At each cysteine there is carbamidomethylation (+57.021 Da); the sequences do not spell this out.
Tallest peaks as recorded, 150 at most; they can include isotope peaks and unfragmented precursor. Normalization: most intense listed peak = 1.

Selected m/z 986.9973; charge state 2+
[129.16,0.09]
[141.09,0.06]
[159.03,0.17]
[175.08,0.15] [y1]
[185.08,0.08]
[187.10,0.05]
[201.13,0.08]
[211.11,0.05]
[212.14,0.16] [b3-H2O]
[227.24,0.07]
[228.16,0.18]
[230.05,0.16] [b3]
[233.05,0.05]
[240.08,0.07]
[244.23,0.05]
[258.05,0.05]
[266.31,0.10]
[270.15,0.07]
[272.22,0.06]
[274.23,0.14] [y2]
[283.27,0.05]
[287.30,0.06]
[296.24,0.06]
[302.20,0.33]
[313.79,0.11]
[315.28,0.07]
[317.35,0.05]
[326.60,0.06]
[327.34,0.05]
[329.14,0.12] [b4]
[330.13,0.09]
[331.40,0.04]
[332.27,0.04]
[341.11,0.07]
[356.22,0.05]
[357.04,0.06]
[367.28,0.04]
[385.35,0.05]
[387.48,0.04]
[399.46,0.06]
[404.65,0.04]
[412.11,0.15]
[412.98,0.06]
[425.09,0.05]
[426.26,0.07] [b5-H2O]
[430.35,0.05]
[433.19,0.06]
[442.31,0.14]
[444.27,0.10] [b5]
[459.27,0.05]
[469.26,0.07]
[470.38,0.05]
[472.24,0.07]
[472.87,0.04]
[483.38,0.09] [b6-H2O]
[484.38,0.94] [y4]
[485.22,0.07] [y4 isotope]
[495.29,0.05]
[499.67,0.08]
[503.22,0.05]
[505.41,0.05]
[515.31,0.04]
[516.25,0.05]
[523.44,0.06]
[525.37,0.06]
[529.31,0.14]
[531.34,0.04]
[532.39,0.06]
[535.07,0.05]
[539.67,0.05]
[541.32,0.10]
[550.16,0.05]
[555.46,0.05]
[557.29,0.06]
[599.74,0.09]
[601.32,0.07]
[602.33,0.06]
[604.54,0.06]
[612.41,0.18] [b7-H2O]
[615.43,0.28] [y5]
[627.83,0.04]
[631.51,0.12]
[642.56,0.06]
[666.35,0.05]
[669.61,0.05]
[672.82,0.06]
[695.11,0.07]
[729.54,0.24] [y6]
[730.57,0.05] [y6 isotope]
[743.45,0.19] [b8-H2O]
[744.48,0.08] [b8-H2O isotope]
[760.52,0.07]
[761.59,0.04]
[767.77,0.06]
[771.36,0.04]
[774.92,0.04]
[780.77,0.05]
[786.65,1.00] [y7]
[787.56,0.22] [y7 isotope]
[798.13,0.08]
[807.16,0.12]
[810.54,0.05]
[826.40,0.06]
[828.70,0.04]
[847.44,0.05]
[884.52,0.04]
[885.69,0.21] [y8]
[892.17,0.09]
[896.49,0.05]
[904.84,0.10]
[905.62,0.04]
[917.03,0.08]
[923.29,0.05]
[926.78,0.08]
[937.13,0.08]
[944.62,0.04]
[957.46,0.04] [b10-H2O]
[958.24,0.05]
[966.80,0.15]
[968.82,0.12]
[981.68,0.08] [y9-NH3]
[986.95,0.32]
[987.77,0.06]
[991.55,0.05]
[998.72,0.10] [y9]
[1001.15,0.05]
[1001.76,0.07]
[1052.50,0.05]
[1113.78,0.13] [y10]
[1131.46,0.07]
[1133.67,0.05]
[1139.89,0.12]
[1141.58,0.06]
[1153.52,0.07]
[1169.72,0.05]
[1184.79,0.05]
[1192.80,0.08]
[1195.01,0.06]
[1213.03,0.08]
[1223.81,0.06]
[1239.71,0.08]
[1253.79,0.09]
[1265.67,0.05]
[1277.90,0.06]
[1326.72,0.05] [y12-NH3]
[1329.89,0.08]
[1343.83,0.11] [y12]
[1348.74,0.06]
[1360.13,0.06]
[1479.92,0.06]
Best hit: AASVDGEMVDLVGNMPLVR (confident, 98%)
Calculated monoisotopic mass: 1971.9758 Da | Share of listed intensity explained: 36% | Cleavages seen: 13 of 18 | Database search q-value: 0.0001 | Order not shown by the fragments: A1-S3, G6-E7, M8-V9, P16-L17

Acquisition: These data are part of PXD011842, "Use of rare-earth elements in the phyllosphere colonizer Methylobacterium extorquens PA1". Sample: Methylorubrum extorquens PA1. Sample conditions: strain: PA1; material: bacterial cells. The protease used was trypsin. Instrument: Orbitrap Fusion; fragmentation: HCD. Expect fragment mass errors of up to 0.5 m/z.